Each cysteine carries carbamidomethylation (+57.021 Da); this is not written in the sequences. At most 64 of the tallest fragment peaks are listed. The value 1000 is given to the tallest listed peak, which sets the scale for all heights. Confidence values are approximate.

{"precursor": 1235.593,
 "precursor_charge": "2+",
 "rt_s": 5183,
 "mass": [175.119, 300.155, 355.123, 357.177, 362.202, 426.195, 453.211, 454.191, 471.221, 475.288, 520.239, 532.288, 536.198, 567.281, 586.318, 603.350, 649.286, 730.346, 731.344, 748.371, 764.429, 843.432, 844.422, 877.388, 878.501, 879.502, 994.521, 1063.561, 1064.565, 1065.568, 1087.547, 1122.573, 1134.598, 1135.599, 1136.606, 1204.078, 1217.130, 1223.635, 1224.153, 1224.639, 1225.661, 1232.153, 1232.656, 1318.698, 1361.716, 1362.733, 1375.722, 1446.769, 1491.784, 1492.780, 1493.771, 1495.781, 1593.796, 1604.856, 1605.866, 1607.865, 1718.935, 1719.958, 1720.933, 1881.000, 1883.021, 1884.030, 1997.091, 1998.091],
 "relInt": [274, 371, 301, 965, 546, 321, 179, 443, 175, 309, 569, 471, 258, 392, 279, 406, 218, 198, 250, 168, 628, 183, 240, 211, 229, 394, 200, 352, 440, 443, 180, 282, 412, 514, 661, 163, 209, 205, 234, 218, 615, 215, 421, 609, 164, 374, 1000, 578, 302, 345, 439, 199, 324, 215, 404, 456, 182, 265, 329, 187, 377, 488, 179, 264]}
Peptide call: [Acetyl]-SVAGYEDLM[Oxidation]AGPVQDYIQLSQK, 0.99
Modified residues: acetylation on the N-terminus and oxidation on M9
Elemental formula: C108H168N26O38S
Matched intensity: 32%
Backbone bonds with an ion: 14 of 21
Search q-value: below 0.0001
Neutral mass: 2469.171 Da
Residues whose order the peaks leave open: S1-A3, D7-L8, P12-V13, Y16-I17, S20-K22
Peak annotations:
362.202: y(3)+
475.288: y(4)+
603.350: y(5)+
879.502: y(7)+
994.521: y(8)+
1122.573: y(9)+
1318.698: y(11)+
1375.722: y(12)+
1446.769: y(13)+
1593.796: y(14)+
300.155: b(3)+
357.177: b(4)+
520.239: b(5)+
649.286: b(6)+
877.388: b(8)+
586.318: y(5)-NH3+

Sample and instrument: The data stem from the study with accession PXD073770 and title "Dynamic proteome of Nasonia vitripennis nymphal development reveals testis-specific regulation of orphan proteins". Biological source: Nasonia vitripennis. Peptides were produced with trypsin as the protease. The mass spectrometer used for acquisition was Q Exactive HF.